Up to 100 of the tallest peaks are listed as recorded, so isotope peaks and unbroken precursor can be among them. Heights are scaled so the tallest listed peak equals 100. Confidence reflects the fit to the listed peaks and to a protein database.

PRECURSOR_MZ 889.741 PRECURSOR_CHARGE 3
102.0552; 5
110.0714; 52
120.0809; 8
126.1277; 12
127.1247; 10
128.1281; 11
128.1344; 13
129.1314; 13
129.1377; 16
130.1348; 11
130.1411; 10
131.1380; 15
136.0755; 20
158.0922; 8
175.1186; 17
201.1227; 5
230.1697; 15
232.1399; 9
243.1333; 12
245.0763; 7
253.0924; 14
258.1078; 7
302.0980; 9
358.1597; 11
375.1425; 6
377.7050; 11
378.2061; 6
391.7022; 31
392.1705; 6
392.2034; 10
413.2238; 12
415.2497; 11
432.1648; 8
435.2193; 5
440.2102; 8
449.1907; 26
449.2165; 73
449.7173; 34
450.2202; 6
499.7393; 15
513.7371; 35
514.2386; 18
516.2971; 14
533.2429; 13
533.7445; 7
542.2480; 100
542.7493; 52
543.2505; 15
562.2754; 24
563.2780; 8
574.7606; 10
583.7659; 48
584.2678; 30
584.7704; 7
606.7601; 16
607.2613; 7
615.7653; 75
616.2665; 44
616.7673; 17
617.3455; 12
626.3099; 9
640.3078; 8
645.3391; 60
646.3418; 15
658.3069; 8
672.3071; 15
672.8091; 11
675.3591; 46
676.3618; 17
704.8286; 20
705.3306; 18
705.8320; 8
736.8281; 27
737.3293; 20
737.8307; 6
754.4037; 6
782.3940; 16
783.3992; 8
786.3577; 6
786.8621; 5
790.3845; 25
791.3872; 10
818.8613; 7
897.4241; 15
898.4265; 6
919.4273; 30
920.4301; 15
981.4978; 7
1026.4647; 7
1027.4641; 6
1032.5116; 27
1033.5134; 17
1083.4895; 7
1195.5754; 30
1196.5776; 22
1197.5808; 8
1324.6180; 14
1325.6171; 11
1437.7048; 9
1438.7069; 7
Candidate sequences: {"[TMT6plex]-GQTEHDEGM[Oxidation]LEYLEDIIGC[Carbamidomethyl]GR": "99%"}
Modifications: a TMT 6/10/11-plex tag on the N-terminus, oxidation on M9 and carbamidomethylation on C19; Calculated mass: 2666.2155 Da; Bond coverage: 19 of 20; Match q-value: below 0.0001; Protein: Structural maintenance of chromosomes protein 4 (Smc4, Q8CG47); Order not shown by the fragments: G1-Q2
Ions assigned:
* 102.0552 = imm. E
* 110.0714 = imm. H
* 126.1277 = reporter
* 127.1247 = reporter
* 128.1281 = reporter
* 128.1344 = reporter
* 129.1314 = reporter
* 129.1377 = reporter
* 130.1348 = reporter
* 130.1411 = reporter
* 131.1380 = reporter
* 136.0755 = imm. Y
* 158.0922 = y(1)-NH3
* 175.1186 = y(1)
* 230.1697 = cleaved tag
* 232.1399 = y(2)
* 243.1333 = int. LE
* 245.0763 = int. DE
* 253.0924 = int. HD
* 302.0980 = int. DEG
* 358.1597 = int. LED
* 375.1425 = y(3)-NH3
* 391.7022 = b(5)++
* 392.1705 = y(3)
* 392.2034 = b(5)++ 13C
* 415.2497 = b(2)
* 432.1648 = y(4)-NH3
* 440.2102 = b(6)-H2O++
* 449.1907 = y(4)
* 449.2165 = b(6)++
* 449.7173 = b(6)++ 13C
* 450.2202 = b(6)++ 13C2
* 513.7371 = b(7)++
* 514.2386 = b(7)++ 13C
* 516.2971 = b(3)
* 533.2429 = b(8)-H2O++
* 533.7445 = b(8)-H2O++ 13C
* 542.2480 = b(8)++
* 542.7493 = b(8)++ 13C
* 543.2505 = b(8)++ 13C2
* 562.2754 = y(5)
* 563.2780 = y(5) 13C
* 606.7601 = b(9)-H2O++
* 607.2613 = b(9)-H2O++ 13C
* 615.7653 = b(9)++
* 616.2665 = b(9)++ 13C
* 616.7673 = b(9)++ 13C2
* 617.3455 = a(4)
* 645.3391 = b(4)
* 646.3418 = b(4) 13C
* 672.3071 = b(10)++
* 672.8091 = b(10)++ 13C
* 675.3591 = y(6)
* 676.3618 = y(6) 13C
* 736.8281 = b(11)++
* 737.3293 = b(11)++ 13C
* 737.8307 = b(11)++ 13C2
* 754.4037 = a(5)
* 782.3940 = b(5)
* 783.3992 = b(5) 13C
* 790.3845 = y(7)
* 791.3872 = y(7) 13C
* 897.4241 = b(6)
* 898.4265 = b(6) 13C
* 919.4273 = y(8)
* 920.4301 = y(8) 13C
* 1026.4647 = b(7)
* 1027.4641 = b(7) 13C
* 1032.5116 = y(9)
* 1033.5134 = y(9) 13C
* 1083.4895 = b(8)
* 1195.5754 = y(10)
* 1196.5776 = y(10) 13C
* 1197.5808 = y(10) 13C2
* 1324.6180 = y(11)
* 1325.6171 = y(11) 13C
* 1437.7048 = y(12)
* 1438.7069 = y(12) 13C

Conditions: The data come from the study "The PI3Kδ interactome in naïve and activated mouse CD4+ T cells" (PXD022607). Organism of origin: Mus musculus. The sample: material: CD4+ T cell blasts; extract: streptavidin affinity purification; mixed: p110δ-AviTag vs control pull-down, unstimulated vs TCR-stimulated. Digestion enzyme: trypsin. Measured on Q Exactive Plus (HCD).